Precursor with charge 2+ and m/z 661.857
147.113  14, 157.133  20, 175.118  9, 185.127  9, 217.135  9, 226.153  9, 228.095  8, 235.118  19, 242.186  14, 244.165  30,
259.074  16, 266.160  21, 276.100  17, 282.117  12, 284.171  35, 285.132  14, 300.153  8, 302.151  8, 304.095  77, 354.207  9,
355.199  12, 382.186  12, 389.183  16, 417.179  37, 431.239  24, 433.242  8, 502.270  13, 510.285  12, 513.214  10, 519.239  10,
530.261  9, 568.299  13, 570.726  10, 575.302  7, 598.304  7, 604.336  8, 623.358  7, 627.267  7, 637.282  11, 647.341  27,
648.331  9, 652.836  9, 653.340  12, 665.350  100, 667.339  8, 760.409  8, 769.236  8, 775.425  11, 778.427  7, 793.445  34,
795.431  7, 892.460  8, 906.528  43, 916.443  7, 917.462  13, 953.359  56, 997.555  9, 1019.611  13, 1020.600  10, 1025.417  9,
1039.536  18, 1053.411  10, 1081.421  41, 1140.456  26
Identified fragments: {"y_1": 147.113, "b_5": 417.179, "b_6": 530.261, "y_6-H2O": 647.341, "y_6-NH3": 648.331, "parent-NH3(2+)": 653.340, "y_6": 665.350, "y_7": 793.445, "b_9": 892.460, "y_8": 906.528}
Top candidate: SGGSQLKSFGQVK
Match confidence: highly likely, 90%
Molecular formula: C57H95N17O19; Matched intensity: 27%; Cleavages seen: 5 of 12; Order taken from the database: S1-Q5, S8-F9, G10-V12

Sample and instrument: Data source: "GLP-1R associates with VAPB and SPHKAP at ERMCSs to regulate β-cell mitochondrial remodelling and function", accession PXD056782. Sample source (organism): Rattus norvegicus. Conditions of this sample: material: beta cell line (insulinoma cells); extract: anti-FLAG co-immunoprecipitate, on-bead tryptic digest. Cleavage enzyme: trypsin. Spectra were acquired by HCD fragmentation; the instrument was Q Exactive.